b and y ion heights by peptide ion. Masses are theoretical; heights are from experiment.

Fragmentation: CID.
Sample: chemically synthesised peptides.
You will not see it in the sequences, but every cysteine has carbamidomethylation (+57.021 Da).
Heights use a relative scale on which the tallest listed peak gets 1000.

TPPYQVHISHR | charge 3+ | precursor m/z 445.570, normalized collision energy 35
175.119=11 = y1, 199.108=58 = b2, 200.109=8 = y3^2, 256.651=1 = y4^2, 296.160=1 = b3
312.178=2 = y2, 325.180=7 = y5^2, 374.714=6 = y6^2, 399.210=17 = y3, 412.208=253 = b7^2
459.224=3 = b4, 468.751=6 = b8^2, 512.267=13 = b9^2, 512.294=13 = y4, 520.275=20 = y8^2
568.802=1000 = y9^2, 580.796=13 = b10^2, 587.282=4 = b5, 617.328=39 = y10^2, 649.353=6 = y5
686.351=5 = b6, 748.421=3 = y6, 823.410=1 = b7, 876.480=2 = y7, 936.494=1 = b8

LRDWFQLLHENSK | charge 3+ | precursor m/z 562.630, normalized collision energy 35
193.113=1 = b3^2, 234.145=36 = y2, 239.119=9 = y4^2, 270.192=33 = b2, 286.153=12 = b4^2
307.648=236 = y5^2, 348.188=108 = y3, 359.687=92 = b5^2, 364.190=145 = y6^2, 385.219=83 = b3
420.732=102 = y7^2, 423.716=207 = b6^2, 477.230=306 = y4, 480.259=246 = b7^2, 484.762=43 = y8^2
536.801=98 = b8^2, 558.296=10 = y9^2, 571.299=91 = b4, 605.330=185 = b9^2, 614.289=1000 = y5
651.336=112 = y10^2, 669.851=202 = b10^2, 708.849=165 = y11^2, 718.367=272 = b5, 727.373=793 = y6
770.389=322 = b12^2, 840.457=349 = y7, 846.426=344 = b6, 959.510=339 = b7, 968.516=37 = y8
1072.594=190 = b8, 1115.584=2 = y9, 1209.653=6 = b9

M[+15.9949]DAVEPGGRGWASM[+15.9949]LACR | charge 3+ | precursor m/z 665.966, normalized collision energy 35
203.597=1 = y3^2, 260.139=1 = y4^2, 263.070=96 = b2, 333.657=5 = y5^2, 334.107=166 = b3
335.150=19 = y2, 377.173=7 = y6^2, 406.187=22 = y3, 412.691=6 = y7^2, 433.175=104 = b4
465.211=8 = b9^2, 505.731=5 = y8^2, 519.271=19 = y4, 534.242=14 = y9^2, 562.218=129 = b5
586.761=22 = b11^2, 612.292=29 = y10^2, 622.280=50 = b12^2, 640.803=35 = y11^2, 669.314=6 = y12^2
717.840=1000 = y13^2, 739.314=11 = b14^2, 753.338=33 = y6, 782.361=882 = y14^2, 795.856=14 = b15^2
824.375=32 = y7, 831.896=696 = y15^2, 986.436=3 = b10, 1010.455=1 = y8, 1067.476=8 = y9
1172.515=4 = b11, 1243.552=2 = b12, 1330.584=1 = b13

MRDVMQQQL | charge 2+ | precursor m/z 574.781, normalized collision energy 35
260.160=77 = y2, 288.149=50 = b2, 317.146=2 = b5^2, 381.175=24 = b6^2, 388.219=85 = y3
403.176=17 = b3, 445.205=173 = b7^2, 502.244=175 = b4, 509.234=1000 = b8^2, 509.261=1000 = y8^2
516.278=132 = y4, 633.285=321 = b5, 647.318=84 = y5, 746.387=6 = y6, 761.343=348 = b6
861.413=43 = y7, 889.402=268 = b7, 1017.460=25 = b8, 1017.515=25 = y8